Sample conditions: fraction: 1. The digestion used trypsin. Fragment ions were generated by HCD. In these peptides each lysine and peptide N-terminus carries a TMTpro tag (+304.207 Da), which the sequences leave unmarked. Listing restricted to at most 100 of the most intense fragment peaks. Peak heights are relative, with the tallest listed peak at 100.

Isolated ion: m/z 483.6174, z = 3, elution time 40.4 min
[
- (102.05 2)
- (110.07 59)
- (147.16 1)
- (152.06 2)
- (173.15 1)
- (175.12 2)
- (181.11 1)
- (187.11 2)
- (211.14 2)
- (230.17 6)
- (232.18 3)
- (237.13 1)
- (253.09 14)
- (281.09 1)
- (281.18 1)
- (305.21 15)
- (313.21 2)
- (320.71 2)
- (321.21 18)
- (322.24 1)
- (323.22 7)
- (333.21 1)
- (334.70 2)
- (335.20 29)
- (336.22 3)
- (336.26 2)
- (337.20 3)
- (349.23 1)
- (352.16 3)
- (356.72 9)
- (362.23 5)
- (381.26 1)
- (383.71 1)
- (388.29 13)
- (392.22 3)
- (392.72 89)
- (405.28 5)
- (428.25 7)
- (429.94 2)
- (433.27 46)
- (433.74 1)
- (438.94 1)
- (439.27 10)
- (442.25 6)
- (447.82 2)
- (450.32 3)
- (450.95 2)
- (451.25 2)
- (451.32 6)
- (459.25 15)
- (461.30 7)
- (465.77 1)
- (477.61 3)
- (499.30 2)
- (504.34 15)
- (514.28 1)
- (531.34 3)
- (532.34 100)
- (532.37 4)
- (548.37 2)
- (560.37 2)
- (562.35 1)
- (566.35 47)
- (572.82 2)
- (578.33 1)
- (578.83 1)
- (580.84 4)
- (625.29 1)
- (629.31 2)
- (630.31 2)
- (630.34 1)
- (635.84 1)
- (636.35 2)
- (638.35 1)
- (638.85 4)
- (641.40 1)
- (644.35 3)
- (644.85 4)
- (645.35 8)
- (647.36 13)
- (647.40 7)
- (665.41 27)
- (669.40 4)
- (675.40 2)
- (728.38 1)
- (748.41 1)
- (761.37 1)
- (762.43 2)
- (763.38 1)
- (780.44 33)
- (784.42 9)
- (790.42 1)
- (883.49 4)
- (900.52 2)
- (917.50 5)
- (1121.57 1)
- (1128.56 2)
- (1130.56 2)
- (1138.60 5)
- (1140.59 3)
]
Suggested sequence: GAVHDVKD [99%]
Formula: C51[13C]14H107N13[15N]4O19; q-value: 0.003; Measured neutral mass: 1447.830 Da; Specificity: one end was not made by the enzyme
Explained peaks: 110.07 is imm. H; 237.13 is int(VH); 253.09 is int(HD); 305.21 is tag ion; 333.21 is y3^2+; 335.20 is b4^2+; 352.16 is int(VHD); 362.23 is b1; 383.71 is b5-H2O^2+; 392.72 is b5^2+; 405.28 is a2; 433.27 is b2; 442.25 is b6^2+; 459.25 is y5^2+; 477.61 is p-H2O^3+; 504.34 is a3; 532.34 is b3; 532.37 is int(VK); 566.35 is y2; 641.40 is a4; 647.40 is y3-H2O; 665.41 is y3; 669.40 is b4; 762.43 is y4-H2O; 780.44 is y4; 784.42 is b5; 883.49 is b6; 917.50 is y5